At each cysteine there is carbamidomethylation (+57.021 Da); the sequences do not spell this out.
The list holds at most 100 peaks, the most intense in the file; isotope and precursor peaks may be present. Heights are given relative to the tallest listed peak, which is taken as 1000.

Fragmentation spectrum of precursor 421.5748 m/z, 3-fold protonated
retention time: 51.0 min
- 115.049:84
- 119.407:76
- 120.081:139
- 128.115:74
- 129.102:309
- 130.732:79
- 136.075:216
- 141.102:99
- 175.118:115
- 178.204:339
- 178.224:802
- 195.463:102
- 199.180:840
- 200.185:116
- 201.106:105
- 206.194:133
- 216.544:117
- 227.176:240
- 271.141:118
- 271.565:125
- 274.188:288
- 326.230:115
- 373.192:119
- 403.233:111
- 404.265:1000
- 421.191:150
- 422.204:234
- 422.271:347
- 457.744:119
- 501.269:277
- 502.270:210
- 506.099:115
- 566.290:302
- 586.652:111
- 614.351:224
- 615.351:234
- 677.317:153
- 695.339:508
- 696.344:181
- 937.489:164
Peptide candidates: {"LIVK(gg)EYEVR": "99%"}
PTMs: a diglycine remnant of ubiquitin on K4
Calculated mass: 1261.7030 Da
Error: -0.4 ppm
Cleavages seen: 7 of 8
Neutral mass: 1261.703 Da
Labelled peaks: y1+ 175.118, y2+ 274.188, y3+ 403.233, y4+ 566.290, y5+ 695.339, y6+ 937.489, b2+ 227.176, y5-H2O+ 677.317, a2+ 199.180, imm Y 136.075, a2+ isotope 200.185, y5+ isotope 696.344

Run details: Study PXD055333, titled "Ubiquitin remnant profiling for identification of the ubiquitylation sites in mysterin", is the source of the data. The sample under study is from Homo sapiens. Experimental condition: strain: HEK293T; material: cells; genotype: mysterin RING finger and ATPase mutant (H4014N/K2426A/K2775A) overexpression; extract: K-ε-GG ubiquitin remnant peptide enrichment. Enzymatic digestion was performed using trypsin. Mass spectrometer: Orbitrap Fusion Lumos. Fragmentation method: HCD.